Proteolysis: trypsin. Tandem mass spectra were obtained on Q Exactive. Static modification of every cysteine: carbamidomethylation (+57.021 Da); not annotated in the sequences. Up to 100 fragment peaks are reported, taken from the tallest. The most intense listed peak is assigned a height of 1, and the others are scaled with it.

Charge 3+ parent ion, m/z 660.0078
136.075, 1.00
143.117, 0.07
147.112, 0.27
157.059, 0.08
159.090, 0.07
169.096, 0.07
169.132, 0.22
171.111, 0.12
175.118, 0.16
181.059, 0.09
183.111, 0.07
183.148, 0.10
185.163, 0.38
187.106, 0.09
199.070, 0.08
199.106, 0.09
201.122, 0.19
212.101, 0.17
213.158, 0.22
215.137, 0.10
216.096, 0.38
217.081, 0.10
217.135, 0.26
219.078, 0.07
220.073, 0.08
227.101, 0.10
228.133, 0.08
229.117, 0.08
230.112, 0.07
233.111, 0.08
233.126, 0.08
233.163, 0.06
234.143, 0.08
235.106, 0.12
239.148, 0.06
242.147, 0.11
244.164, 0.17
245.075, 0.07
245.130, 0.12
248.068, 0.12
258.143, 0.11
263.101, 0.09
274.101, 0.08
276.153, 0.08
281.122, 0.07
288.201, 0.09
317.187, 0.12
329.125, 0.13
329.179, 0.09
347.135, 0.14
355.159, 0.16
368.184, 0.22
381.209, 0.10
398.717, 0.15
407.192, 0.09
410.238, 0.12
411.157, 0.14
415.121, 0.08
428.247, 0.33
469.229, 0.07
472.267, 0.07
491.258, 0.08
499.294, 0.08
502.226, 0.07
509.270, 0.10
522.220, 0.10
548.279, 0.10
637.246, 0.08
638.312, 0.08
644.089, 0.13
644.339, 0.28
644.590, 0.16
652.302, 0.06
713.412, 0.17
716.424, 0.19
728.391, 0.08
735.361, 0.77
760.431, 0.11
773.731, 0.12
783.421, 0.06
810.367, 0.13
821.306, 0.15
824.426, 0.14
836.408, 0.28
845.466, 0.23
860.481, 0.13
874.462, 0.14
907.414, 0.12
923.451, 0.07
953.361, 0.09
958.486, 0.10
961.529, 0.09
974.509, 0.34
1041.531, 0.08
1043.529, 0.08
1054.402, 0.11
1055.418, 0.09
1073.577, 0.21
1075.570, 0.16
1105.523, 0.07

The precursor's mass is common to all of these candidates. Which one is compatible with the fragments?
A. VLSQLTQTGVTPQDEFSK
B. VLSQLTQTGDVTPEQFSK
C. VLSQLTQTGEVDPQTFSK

Choice B (VLSQLTQTGDVTPEQFSK). The matched b and y ions number 5 for A, 11 for B and 5 for C.

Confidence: firm, 99%
Labelled peaks: [(147.112, "y1"), (185.163, "a2"), (213.158, "b2"), (234.143, "y2"), (274.101, "internal-TGD"), (329.179, "internal-LSQ"), (355.159, "internal-PEQ"), (368.184, "y6^2"), (381.209, "y3"), (410.238, "b4-H2O"), (428.247, "b4"), (491.258, "y4-H2O"), (502.226, "internal-PEQF"), (509.270, "y4"), (638.312, "y5"), (735.361, "y6"), (836.408, "y7"), (1043.529, "b10")]